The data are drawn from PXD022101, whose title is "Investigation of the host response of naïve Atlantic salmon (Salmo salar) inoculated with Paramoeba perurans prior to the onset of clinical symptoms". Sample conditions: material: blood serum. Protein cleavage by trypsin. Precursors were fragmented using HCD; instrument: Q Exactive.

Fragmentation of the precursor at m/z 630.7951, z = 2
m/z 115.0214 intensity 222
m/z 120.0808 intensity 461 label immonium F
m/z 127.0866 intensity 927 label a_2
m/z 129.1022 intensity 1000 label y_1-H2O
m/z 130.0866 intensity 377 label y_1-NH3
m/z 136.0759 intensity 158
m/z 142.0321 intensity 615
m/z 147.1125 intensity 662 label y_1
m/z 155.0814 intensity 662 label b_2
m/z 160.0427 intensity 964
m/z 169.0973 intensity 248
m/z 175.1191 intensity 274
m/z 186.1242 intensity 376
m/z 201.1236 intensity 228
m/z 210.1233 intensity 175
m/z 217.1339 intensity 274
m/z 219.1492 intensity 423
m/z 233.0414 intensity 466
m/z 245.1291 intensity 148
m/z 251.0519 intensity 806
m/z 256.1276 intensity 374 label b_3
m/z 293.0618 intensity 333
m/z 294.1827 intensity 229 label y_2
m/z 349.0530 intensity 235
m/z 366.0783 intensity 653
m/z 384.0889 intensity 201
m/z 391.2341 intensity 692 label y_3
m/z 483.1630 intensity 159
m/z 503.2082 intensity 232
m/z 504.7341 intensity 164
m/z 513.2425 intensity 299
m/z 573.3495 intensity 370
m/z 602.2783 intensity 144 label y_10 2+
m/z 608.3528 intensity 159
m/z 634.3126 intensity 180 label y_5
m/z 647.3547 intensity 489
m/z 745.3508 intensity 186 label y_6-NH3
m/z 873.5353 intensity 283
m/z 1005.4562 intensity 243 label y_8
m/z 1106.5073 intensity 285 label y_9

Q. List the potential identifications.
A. {"GPTDQQNEPFK": 0.99}